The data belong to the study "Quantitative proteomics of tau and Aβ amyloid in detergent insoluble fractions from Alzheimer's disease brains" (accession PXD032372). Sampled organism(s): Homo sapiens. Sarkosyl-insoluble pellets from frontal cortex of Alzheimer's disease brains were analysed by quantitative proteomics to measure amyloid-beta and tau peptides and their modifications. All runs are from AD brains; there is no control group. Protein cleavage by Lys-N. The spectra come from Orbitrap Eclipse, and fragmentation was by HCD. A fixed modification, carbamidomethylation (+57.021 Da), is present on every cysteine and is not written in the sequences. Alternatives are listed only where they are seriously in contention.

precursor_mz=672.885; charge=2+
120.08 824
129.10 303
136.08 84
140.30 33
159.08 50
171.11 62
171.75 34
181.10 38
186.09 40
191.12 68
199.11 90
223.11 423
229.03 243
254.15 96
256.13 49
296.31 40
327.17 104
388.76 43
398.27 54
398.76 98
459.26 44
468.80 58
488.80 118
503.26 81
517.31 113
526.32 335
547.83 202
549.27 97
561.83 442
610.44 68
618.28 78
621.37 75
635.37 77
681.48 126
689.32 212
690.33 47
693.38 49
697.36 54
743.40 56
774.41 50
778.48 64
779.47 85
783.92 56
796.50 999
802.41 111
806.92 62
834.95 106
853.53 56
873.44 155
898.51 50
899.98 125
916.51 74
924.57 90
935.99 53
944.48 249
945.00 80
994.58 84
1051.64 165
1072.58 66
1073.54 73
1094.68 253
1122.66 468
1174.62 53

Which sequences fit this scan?
1. KVRLLADPTGAFG: high

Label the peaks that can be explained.
223.11,y2
549.27,y6
610.44,b5
681.48,b6
796.50,b7
398.76,b7^2
1051.64,b10
526.32,b10^2
1122.66,b11
561.83,b11^2
635.37,b12^2
778.48,b7-18
779.47,b7-17
488.80,b9-18^2
517.31,b10-18^2
159.08,internal TG
171.11,internal PT-28
181.10,internal PT-18
199.11,internal PT
256.13,internal PTG
327.17,internal PTGA
120.08,Imm-F

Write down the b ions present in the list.
b5, b6, b7, b10, b11 and b12.

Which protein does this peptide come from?
Peroxiredoxin-5, mitochondrial (PRDX5, P30044), residues 146 to 158.